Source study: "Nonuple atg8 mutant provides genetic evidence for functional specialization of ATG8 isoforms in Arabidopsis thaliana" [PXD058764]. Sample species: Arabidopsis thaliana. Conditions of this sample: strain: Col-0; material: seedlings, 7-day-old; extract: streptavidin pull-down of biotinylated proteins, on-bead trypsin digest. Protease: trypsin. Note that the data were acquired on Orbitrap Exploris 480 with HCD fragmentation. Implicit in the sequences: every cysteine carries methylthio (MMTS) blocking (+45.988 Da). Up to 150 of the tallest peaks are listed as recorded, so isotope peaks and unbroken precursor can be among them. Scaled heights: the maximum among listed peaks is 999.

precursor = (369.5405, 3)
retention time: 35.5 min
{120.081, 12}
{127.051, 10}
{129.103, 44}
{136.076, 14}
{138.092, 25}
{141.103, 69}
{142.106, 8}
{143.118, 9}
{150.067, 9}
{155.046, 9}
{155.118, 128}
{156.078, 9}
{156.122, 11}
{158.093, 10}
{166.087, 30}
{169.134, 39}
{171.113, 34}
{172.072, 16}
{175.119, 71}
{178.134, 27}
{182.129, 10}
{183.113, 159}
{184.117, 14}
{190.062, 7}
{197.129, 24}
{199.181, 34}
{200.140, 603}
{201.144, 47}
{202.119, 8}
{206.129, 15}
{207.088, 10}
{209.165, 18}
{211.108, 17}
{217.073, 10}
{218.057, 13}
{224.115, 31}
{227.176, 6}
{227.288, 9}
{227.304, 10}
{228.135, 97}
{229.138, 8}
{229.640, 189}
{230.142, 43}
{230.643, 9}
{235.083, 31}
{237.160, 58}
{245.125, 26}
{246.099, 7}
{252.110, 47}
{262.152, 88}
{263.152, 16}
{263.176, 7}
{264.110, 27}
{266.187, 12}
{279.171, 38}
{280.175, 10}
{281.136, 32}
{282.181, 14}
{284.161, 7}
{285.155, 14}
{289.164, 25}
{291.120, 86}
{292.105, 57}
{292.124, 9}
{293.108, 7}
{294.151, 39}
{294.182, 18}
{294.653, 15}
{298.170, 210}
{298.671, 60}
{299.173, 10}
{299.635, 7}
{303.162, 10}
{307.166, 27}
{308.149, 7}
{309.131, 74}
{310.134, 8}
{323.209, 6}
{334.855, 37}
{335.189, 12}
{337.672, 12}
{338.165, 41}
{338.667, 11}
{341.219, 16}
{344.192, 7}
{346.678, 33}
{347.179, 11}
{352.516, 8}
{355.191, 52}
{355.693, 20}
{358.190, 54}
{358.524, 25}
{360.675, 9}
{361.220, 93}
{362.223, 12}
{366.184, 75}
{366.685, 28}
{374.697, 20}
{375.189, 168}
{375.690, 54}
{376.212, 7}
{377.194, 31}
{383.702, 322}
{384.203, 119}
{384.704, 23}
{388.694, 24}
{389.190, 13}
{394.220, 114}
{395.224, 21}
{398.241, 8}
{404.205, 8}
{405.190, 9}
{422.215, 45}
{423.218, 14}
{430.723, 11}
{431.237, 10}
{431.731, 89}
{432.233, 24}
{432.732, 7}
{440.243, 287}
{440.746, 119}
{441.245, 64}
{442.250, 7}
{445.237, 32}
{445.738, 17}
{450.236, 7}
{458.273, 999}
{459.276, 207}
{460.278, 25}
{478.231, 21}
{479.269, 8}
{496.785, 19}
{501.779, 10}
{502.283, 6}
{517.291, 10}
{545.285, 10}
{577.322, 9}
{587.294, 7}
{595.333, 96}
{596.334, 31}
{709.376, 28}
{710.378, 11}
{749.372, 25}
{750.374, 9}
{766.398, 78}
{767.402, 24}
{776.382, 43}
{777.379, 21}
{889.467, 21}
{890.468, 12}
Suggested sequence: NLLGNHPVSR
Conf.: almost certain, 99%
Calculated mass: 1105.5992 Da; Matched intensity: 72%; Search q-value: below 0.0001
Explained peaks:
458.273 → y4
200.140 → a2
383.702 → y7^2
440.243 → y8^2
298.170 → y5^2
459.276 → y4+i
229.640 → y4^2
375.189 → y7-17^2
440.746 → y8^2+i
384.203 → y7^2+i
228.135 → b2
595.333 → y5
361.220 → y3
431.731 → y8-17^2
262.152 → y2
766.398 → y7
309.131 → internal GNH
175.119 → y1
441.245 → y8^2+2i
298.671 → y5^2+i
375.690 → y7-17^2+i
355.191 → y6^2
201.144 → a2+i
252.110 → internal NH
422.215 → internal LGNH
230.142 → y4^2+i
169.134 → internal PV-28
171.113 → internal LG
199.181 → internal LL-28
346.678 → y6-17^2
224.115 → internal NH-28
596.334 → y5+i
709.376 → y6
245.125 → y2-17
289.164 → y5-18^2
460.278 → y4+2i
749.372 → y7-17
197.129 → internal PV
767.402 → y7+i
432.233 → y8-17^2+i
384.704 → y7^2+2i
374.697 → y7-18^2
355.693 → y6^2+i
496.785 → y9^2
211.108 → b2-17
263.152 → y2+i
172.072 → internal GN
341.219 → b3
423.218 → internal LGNH+i
285.155 → internal LGN
362.223 → y3+i
347.179 → y6-17^2+i
710.378 → y6+i
431.237 → y8-18^2
299.173 → y5^2+2i
158.093 → y1-17
143.118 → internal LG-28
230.643 → y4^2+2i
577.322 → y5-18
750.374 → y7-17+i
229.138 → b2+i
310.134 → internal GNH+i
398.241 → b4
284.161 → internal PVS
432.732 → y8-17^2+2i
344.192 → y3-17
323.209 → b3-18
227.176 → internal LL